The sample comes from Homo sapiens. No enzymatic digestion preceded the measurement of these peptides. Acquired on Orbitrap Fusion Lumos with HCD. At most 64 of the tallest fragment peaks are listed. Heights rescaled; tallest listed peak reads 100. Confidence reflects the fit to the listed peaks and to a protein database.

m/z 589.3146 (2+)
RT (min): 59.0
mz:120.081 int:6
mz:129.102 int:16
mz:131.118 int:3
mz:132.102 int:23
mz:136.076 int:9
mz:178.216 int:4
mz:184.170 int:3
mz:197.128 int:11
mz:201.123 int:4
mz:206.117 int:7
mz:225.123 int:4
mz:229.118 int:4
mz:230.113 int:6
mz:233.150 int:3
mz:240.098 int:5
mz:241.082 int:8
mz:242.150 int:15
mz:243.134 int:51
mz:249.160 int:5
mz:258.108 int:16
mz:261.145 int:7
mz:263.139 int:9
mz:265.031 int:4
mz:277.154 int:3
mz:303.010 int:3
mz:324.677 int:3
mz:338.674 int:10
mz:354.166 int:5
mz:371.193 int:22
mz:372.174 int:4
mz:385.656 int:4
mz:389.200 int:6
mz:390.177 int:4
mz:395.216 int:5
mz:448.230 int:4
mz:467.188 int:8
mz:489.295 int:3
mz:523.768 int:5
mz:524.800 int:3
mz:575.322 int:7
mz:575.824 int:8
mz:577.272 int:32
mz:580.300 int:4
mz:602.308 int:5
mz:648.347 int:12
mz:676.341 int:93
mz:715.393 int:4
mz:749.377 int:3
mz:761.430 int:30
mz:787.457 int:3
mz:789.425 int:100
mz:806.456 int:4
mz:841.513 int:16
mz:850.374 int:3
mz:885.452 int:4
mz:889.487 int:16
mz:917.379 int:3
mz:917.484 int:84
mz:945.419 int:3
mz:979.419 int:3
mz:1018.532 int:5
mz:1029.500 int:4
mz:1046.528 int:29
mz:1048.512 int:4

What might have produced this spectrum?
RYQEVIQEL (0.99)

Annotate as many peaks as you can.
132.102,y1
136.076,immonium Y
201.123,int EV-28
229.118,int EV
230.113,int QE-28
240.098,int QE-18
242.150,int IQ
243.134,y2-18
258.108,int QE
261.145,y2
338.674,b5^2
371.193,y3-18
372.174,y3-17
389.200,y3
395.216,b6^2
448.230,b3
523.768,b8^2
577.272,b4
648.347,a5
676.341,b5
761.430,a6
789.425,b6
889.487,a7
917.484,b7
1018.532,a8
1029.500,b8-17
1046.528,b8